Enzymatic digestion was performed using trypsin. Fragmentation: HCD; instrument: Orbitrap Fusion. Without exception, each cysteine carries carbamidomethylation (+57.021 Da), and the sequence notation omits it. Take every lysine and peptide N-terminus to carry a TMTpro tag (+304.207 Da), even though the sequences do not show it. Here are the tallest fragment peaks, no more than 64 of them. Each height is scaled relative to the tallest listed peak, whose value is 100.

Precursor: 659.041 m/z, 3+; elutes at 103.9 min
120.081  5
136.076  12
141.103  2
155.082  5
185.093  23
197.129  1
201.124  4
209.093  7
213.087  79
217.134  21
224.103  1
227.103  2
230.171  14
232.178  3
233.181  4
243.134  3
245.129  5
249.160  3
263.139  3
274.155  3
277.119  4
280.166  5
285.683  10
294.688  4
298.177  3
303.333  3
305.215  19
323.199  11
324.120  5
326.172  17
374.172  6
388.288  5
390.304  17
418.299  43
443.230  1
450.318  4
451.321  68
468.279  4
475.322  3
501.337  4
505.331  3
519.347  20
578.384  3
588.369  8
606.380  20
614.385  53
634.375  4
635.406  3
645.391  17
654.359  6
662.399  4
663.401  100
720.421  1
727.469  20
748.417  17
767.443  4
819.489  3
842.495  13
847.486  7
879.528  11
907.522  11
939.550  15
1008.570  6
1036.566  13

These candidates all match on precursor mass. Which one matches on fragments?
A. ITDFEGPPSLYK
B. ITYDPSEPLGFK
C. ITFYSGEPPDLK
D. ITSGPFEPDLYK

Candidate D, ITSGPFEPDLYK.

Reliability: 0.99
Assigned peaks: 663.401 b4+ | 213.087 internal-PD | 451.321 y1+ | 614.385 y2+ | 418.299 b1+ | 185.093 internal-PD-CO | 217.134 internal-PF-CO | 606.380 b3+ | 519.347 b2+ | 727.469 y3+ | 305.215 cleaved tag | 645.391 b4-H2O+ | 326.172 internal-PDL | 390.304 a1+ | 939.550 y5+ | 1036.566 b7+ | 842.495 y4+ | 136.076 imm(Y) | 907.522 b6+ | 879.528 a6+ | 588.369 b3-H2O+ | 209.093 internal-EP-H2O | 1008.570 a7+ | 374.172 internal-PFE | 155.082 internal-GP | 245.129 internal-PF | 120.081 imm(F) | 277.119 internal-FE | 501.337 b2-H2O+ | 635.406 a4+ | 578.384 a3+ | 227.103 internal-EP